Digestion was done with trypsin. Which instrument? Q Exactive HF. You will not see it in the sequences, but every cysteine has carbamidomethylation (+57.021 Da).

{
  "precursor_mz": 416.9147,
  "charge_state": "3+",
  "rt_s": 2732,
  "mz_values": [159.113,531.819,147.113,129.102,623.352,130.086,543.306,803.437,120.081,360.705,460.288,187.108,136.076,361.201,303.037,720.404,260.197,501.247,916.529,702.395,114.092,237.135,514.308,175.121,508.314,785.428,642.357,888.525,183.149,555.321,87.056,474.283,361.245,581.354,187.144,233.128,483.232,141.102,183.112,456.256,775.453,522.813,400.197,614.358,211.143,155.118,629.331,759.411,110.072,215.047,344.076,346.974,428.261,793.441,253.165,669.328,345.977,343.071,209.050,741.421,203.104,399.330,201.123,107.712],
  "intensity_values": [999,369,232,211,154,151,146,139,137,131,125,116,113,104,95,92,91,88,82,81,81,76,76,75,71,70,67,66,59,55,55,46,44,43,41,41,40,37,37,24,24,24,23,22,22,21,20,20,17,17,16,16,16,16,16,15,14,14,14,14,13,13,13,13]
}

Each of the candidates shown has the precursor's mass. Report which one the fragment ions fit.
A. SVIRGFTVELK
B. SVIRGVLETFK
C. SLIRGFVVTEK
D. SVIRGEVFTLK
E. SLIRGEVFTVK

D, i.e. SVIRGEVFTLK. Count the b and y ions that match: 6 for A, 5 for B, 3 for C, 10 for D and 3 for E.

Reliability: 99%
Interpreted peaks: 120.081 [F immonium], 129.102 [y1-H2O+], 130.086 [y1-NH3+], 147.113 [y1+], 159.113 [a2+], 187.108 [b2+], 260.197 [y2+], 361.245 [y3+], 456.256 [int IRGE], 508.314 [y4+], 522.813 [y9-H2O++], 531.819 [y9++], 543.306 [b10-NH3++], 581.354 [y10++], 614.358 [a6+], 642.357 [b6+], 741.421 [b7+], 793.441 [y7+]